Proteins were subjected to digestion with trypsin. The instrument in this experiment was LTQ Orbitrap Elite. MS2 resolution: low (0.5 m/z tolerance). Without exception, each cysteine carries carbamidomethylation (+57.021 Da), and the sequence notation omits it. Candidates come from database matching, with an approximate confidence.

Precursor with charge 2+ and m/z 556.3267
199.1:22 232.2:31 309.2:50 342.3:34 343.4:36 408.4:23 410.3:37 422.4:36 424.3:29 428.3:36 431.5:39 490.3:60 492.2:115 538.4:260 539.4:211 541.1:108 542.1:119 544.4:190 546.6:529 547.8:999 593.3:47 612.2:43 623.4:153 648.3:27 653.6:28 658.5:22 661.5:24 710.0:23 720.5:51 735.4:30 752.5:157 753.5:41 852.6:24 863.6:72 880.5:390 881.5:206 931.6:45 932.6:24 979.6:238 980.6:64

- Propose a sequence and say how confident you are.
  K[Label:2H(4)]VQENSIQR[Label:13C(6)], 99%

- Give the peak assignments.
  232.2: b2
309.2: y2
342.3: b3-H2O
343.4: b3-NH3
422.4: y3
490.3: y8(2+)
492.2: y4-NH3
547.8: precursor-H2O(2+)
623.4: y5
735.4: y6-NH3
752.5: y6
753.5: y6 isotope
863.6: y7-NH3
880.5: y7
881.5: y7 isotope
931.6: b8
932.6: b8 isotope
979.6: y8
980.6: y8 isotope

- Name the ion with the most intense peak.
  m/z 547.8 is due to precursor-H2O(2+), that is, the whole peptide after loss of water.

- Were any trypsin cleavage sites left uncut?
  Zero missed sites.

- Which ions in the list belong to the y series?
  y2, y3, y5, y6, y7 and y8.

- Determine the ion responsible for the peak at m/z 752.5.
  Ion y6 is the peak at m/z 752.5: the last 6 residues (ENSIQR), charge 1+.